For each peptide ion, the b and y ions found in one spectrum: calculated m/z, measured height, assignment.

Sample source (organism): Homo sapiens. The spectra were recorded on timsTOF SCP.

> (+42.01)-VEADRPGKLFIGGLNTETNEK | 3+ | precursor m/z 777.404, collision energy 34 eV
271.129 <46> [b2]
276.155 <16> [y2]
342.166 <9> [b3]
390.198 <14> [y3]
474.735 <17> [y8^2]
491.246 <11> [y4]
504.777 <15> [b9^2]
578.311 <29> [b10^2]
588.299 <17> [y11^2]
613.294 <17> [b5]
620.289 <11> [y5]
634.854 <16> [b11^2]
661.833 <26> [y12^2]
663.364 <21> [b12^2]
691.875 <14> [b13^2]
710.347 <11> [b6]
718.375 <12> [y13^2]
721.336 <11> [y6]
748.417 <23> [b14^2]
767.368 <12> [b7]
782.422 <100> [y14^2]
805.438 <16> [b15^2]
835.379 <20> [y7]
855.962 <14> [b16^2]
859.460 <11> [y16^2]
895.463 <11> [b8]
948.463 <5> [y8]
971.007 <17> [b18^2]
1005.485 <11> [y9]
1008.547 <19> [b9]
1062.506 <16> [y10]
1095.063 <13> [y20^2]
1175.590 <12> [y11]

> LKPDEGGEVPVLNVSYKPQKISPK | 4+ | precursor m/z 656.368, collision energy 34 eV
242.186 <37> [b2]
244.166 <67> [y2]
292.158 <17> [b5^2]
331.198 <53> [y3]
349.179 <45> [b7^2]
399.248 <44> [y7^2]
413.701 <46> [b8^2]
444.282 <54> [y4]
454.266 <40> [b4]
463.235 <50> [b9^2]
463.295 <50> [y8^2]
511.761 <14> [b10^2]
544.827 <50> [y9^2]
561.295 <57> [b11^2]
572.377 <27> [y5]
583.309 <66> [b5]
588.343 <10> [y10^2]
617.838 <69> [b12^2]
637.877 <34> [y11^2]
694.898 <100> [y12^2]
697.352 <28> [b7]
724.393 <29> [b14^2]
751.440 <63> [y13^2]
797.488 <97> [y7]
800.975 <40> [y14^2]
826.394 <46> [b8]
849.441 <57> [b16^2]
849.501 <64> [y15^2]
925.463 <81> [b9]
925.583 <25> [y8]
1020.578 <37> [y19^2]
1088.646 <34> [y9]
1121.584 <13> [b11]
1142.613 <31> [y21^2]
1175.678 <28> [y10]

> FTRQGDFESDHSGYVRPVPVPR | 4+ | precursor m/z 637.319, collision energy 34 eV
272.172 <82> [y2]
468.293 <19> [y4]
491.225 <53> [b8^2]
567.361 <32> [y5]
570.338 <100> [y10^2]
590.305 <43> [b5]
613.854 <48> [y11^2]
664.414 <44> [y6]
705.331 <19> [b6]
783.413 <55> [y14^2]
852.400 <6> [b7]
921.468 <14> [y16^2]

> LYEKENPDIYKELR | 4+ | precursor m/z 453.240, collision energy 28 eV
288.203 <64> [y2]
354.706 <30> [y5^2]
417.246 <47> [y3]
517.287 <39> [y8^2]
534.292 <16> [b4]
545.341 <100> [y4]
574.309 <33> [y9^2]
697.354 <11> [b11^2]
708.404 <27> [y5]
767.399 <38> [y12^2]
777.378 <18> [b6]
821.488 <36> [y6]
1033.568 <38> [y8]

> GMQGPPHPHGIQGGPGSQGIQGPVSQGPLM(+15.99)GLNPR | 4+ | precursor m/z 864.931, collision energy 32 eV
272.172 <21> [y2]
374.149 <51> [b4]
386.215 <85> [y3]
485.761 <68> [y9^2]
499.299 <53> [y4]
549.790 <88> [y10^2]
556.320 <37> [y5]
593.306 <100> [y11^2]
703.356 <75> [y6]
719.877 <72> [y14^2]
796.873 <57> [b17^2]
816.440 <55> [y7]
889.413 <41> [b19^2]
913.492 <11> [y8]
970.514 <49> [y9]
996.447 <38> [b10]
1038.495 <54> [b22^2]
1136.556 <71> [b24^2]